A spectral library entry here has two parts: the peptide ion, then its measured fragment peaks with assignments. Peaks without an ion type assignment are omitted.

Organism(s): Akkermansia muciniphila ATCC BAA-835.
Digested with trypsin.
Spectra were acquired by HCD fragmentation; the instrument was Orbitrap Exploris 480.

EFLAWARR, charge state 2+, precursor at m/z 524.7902
112.087 15 imm(R-NH3)
120.081 100 imm(F)
175.119 82 y1
249.124 43 a2
277.118 37 b2
385.231 17 y3-NH3
386.734 17 y6^2
390.204 14 b3
460.268 50 y7^2
515.783 61 precursor-H2O^2
571.310 28 y4-NH3
642.345 47 y5-NH3
659.375 26 y5
755.429 27 y6-NH3
874.461 17 b7
How sure: firm

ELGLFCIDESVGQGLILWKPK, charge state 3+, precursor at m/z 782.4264
102.055 17 a1
120.081 51 imm(F)
129.102 65 y1-H2O
159.092 17 imm(W)
215.139 100 a2
225.124 39 b2-H2O
226.155 10 y2-H2O
243.135 20 b2
244.165 59 y2
251.084 16 internal FC
300.154 38 b3
372.261 40 y3
395.229 25 b4-H2O
558.342 25 y4
671.424 29 y5
784.521 16 y6
841.974 12 y15^2
842.476 20 y15^2 iso1
893.491 17 y16^2
954.617 23 y8
967.022 14 y17^2
1139.696 48 y10
1140.696 56 y10 iso1
1238.784 11 y11
1325.788 13 y12
1326.796 15 y12 iso1
How sure: firm

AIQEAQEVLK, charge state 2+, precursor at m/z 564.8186
101.071 29 imm(Q)
129.102 41 y1-H2O
130.087 8 y1-NH3
147.113 21 y1
157.134 100 a2
185.128 26 b2
258.109 12 internal QE
260.196 15 y2
313.186 11 b3
329.144 10 internal QEA
359.266 9 y3
463.751 65 y8-H2O^2
488.308 17 y4
599.343 7 y5-NH3
616.367 17 y5
687.404 43 y6
798.442 7 y7-H2O
816.448 49 y7
927.481 44 y8-NH3
944.508 55 y8
How sure: firm